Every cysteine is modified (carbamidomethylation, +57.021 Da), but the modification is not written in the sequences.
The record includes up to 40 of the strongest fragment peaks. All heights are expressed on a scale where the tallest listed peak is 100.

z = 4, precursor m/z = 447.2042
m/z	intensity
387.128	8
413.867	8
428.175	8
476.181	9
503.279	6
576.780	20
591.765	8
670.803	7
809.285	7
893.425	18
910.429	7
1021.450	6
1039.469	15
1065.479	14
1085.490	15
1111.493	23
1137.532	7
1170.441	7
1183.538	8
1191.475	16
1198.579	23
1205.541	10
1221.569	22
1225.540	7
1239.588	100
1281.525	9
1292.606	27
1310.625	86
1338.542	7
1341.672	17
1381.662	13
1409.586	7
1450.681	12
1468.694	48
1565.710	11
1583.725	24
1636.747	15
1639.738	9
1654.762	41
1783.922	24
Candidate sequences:
  MADSAASLEQQLEQVK plus a calcium ion in place of two protons (+37.947 Da), site not determined | good, 90%
Protein: Golgin subfamily A member 3 (GOLGA3, Q08378); Species: Homo sapiens; Neutral mass: 1784.788 Da
Assignments:
387.128	8	b4-H2O
413.867	8	unknown
428.175	8	unknown
476.181	9	b5
503.279	6	y4
576.780	20	y9++
591.765	8	unknown
670.803	7	unknown
809.285	7	unknown
893.425	18	unknown
910.429	7	unknown
1021.450	6	unknown
1039.469	15	y8
1065.479	14	unknown
1085.490	15	unknown
1111.493	23	unknown
1137.532	7	unknown
1170.441	7	b11
1183.538	8	unknown
1191.475	16	unknown
1198.579	23	unknown
1205.541	10	unknown
1221.569	22	y10-H2O
1225.540	7	unknown
1239.588	100	y10
1281.525	9	unknown
1292.606	27	y11-H2O
1310.625	86	y11
1338.542	7	unknown
1341.672	17	unknown
1381.662	13	y12
1409.586	7	unknown
1450.681	12	y13-H2O
1468.694	48	y13
1565.710	11	y14-H2O
1583.725	24	y14
1636.747	15	y15-H2O
1639.738	9	unknown
1654.762	41	y15
1783.922	24	unknown

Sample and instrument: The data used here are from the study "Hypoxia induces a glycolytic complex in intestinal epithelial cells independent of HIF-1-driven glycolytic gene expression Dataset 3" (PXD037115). Sample from Homo sapiens. The study asks how hypoxia promotes glycolysis beyond HIF-1-driven transcription of glycolytic enzymes. Rate-limiting glycolytic enzymes were immunoprecipitated from Caco-2 intestinal epithelial cells kept in normoxia or hypoxia (1% O2), and their interactomes were analysed by mass spectrometry. The sample: strain: Caco-2; material: cells. The proteins underwent trypsin digestion. The data come from Q Exactive. Fragment peaks have been charge-reduced to 1+ wherever their charge could be determined.